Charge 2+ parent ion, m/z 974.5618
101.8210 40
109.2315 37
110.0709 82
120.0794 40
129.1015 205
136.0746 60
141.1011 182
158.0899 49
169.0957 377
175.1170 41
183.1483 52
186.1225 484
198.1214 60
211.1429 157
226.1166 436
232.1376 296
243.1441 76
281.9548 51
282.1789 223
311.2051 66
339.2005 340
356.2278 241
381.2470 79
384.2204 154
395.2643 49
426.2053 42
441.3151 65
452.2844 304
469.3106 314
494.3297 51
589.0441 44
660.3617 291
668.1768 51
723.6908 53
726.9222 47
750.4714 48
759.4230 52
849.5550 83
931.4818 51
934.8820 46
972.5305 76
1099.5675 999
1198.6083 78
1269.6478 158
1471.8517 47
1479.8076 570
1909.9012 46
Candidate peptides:
- IGK[Carbamidomethyl]LPIAVPAGVDVTIDGR (doubtful, 20%)
- [Carbamidomethyl]-IGKLPIAVPAGVDVTIDGR (doubtful, 15%)
Localization is not certain.
Observed mass: 1947.109 Da
What each peak is for the first candidate: 141.1011 internal PA-CO, 158.0899 y1-NH3, 169.0957 internal PA, 175.1170 y1, 183.1483 internal LP-CO, 211.1429 internal LP, 226.1166 internal PAG, 232.1376 y2, 243.1441 internal GK[Carbamidomethyl], 282.1789 internal PIA, 339.2005 b3-NH3, 356.2278 b3, 381.2470 internal PIAV, 395.2643 internal LPIA, 441.3151 a4, 452.2844 b4-NH3, 469.3106 b4, 660.3617 y6, 750.4714 b7, 849.5550 b8, 931.4818 y9, 1099.5675 y11, 1471.8517 b15-NH3, 1479.8076 y15

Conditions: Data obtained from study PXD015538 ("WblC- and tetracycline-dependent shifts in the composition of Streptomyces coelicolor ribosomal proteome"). Sample: Streptomyces coelicolor A3(2). The sample: strain: A3(2); material: 70S ribosome fraction; genotype: wild type; treatment: untreated. Digestion protease: trypsin. Instrument: Q Exactive; fragmentation: HCD.